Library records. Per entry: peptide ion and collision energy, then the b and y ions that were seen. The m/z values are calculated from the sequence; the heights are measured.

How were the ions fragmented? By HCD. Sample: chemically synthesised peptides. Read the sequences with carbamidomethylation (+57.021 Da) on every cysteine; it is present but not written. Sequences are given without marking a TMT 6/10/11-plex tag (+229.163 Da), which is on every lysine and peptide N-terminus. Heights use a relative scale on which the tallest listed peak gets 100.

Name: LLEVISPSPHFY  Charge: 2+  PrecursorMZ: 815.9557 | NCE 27
[329.150, 3] = y2, [343.254, 6] = b1, [456.338, 5] = b2, [466.208, 6] = y3, [563.261, 24] = y4,
[585.381, 7] = b3, [651.885, 100] = b10 2+, [684.449, 10] = b4, [725.419, 69] = b11 2+, [747.346, 12] = y6,
[797.533, 26] = b5, [834.378, 9] = y7, [884.565, 31] = b6, [947.462, 5] = y8, [1046.531, 3] = y9,
[1068.650, 45] = b8, [1175.573, 3] = y10, [1288.657, 6] = y11

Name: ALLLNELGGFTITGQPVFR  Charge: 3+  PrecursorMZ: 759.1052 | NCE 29
[175.119, 7] = y1, [301.207, 2] = b1, [322.187, 7] = y2, [414.291, 7] = b2, [459.264, 3] = y8 2+,
[518.309, 49] = y4, [527.375, 14] = b3, [640.460, 39] = b4, [646.367, 12] = y5, [703.389, 65] = y6,
[754.502, 30] = b5, [804.436, 100] = y7, [883.545, 82] = b6, [917.520, 48] = y8, [996.629, 37] = b7,
[1018.568, 56] = y9, [1053.651, 22] = b8, [1110.672, 42] = b9, [1165.636, 10] = y10, [1222.658, 11] = y11,
[1257.740, 12] = b10, [1279.679, 38] = y12, [1358.788, 9] = b11, [1392.763, 5] = y13

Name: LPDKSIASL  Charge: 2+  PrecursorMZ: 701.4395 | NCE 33
[219.134, 3] = y2, [343.254, 100] = b1, [440.307, 1] = b2, [456.800, 7] = b4 2+, [500.316, 15] = b5 2+,
[530.316, 11] = y8 2+, [555.334, 31] = b3, [556.858, 41] = b6 2+, [592.376, 54] = b7 2+, [635.892, 31] = b8 2+,
[847.545, 17] = y6, [962.572, 1] = y7, [1059.625, 46] = y8

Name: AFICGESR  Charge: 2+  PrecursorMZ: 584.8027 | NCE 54
[175.119, 53] = y1, [262.151, 58] = y2, [301.207, 100] = b1, [391.194, 2] = y3, [448.215, 5] = y4,
[448.276, 92] = b2, [561.360, 18] = b3, [608.246, 4] = y5, [721.390, 5] = b4, [778.412, 1] = b5,
[868.398, 1] = y7

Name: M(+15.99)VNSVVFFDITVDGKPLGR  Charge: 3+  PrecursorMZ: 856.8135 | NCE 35
[175.119, 21] = y1, [232.140, 5] = y2, [377.206, 5] = b1, [400.271, 2] = y5 2+, [428.782, 100] = y6 2+,
[442.277, 19] = y4, [476.274, 2] = b2, [486.295, 4] = y7 2+, [535.830, 3] = y8 2+, [586.353, 8] = y9 2+,
[590.317, 4] = b3, [642.896, 42] = y10 2+, [677.349, 8] = b4, [773.943, 6] = y12 2+, [776.417, 21] = b5,
[847.477, 11] = y13 2+, [875.486, 21] = b6, [897.012, 5] = y14 2+, [946.546, 4] = y15 2+, [971.584, 18] = y7,
[1022.554, 8] = b7, [1047.083, 4] = y17 2+, [1070.652, 11] = y8, [1096.617, 8] = y18 2+, [1171.700, 25] = y9,
[1197.661, 7] = b18 2+, [1284.784, 9] = y10, [1399.811, 11] = y11, [1546.879, 5] = y12, [1693.948, 5] = y13,
[1793.016, 3] = y14